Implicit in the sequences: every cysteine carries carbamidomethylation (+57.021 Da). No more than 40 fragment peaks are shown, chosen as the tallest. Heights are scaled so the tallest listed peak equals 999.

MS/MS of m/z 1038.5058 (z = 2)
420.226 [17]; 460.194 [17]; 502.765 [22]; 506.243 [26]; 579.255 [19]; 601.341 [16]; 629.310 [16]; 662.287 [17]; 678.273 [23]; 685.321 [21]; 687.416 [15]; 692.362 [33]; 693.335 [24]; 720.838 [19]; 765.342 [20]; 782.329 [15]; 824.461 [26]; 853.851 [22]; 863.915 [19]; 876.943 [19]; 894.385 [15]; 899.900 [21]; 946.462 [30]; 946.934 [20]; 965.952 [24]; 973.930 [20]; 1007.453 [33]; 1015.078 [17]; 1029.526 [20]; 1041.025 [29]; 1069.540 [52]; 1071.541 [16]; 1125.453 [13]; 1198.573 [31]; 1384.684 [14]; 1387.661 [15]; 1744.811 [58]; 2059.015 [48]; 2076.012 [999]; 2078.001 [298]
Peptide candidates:
- LAFSCIWEMNHNAEILK | highly likely, 90%
Calculated monoisotopic mass: 2074.9969 Da
Intensity explained: 60%
From protein: Exosome complex exonuclease RRP44 (Dis3, Q9CSH3)
Residues: 558-574
Organism: Mus musculus
Neutral mass: 2074.997 Da
Peak identities: 687.416: y6 | 824.461: y7 | 1069.540: y9 | 1198.573: y10 | 1384.684: y11 | 1744.811: y14 | 946.462: y15(2+) | 579.255: b5 | 1007.453: b8 | 863.915: y14-H2O(2+) | 899.900: b15-H2O(2+) | 2076.012: precursor

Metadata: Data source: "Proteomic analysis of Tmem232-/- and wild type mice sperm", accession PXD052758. Taxon: Mus musculus. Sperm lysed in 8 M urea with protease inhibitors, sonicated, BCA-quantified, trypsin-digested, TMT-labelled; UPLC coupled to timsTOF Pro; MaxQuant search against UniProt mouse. Recorded for this sample: material: sperm from caudal epididymis; time: 8 weeks old; multiplexed genotypes: Tmem232 knockout and wild type. Peptides were generated by digestion with trypsin. Recorded on timsTOF Pro. Processing: isotope clusters collapsed and converted to charge 1; other peaks left as measured.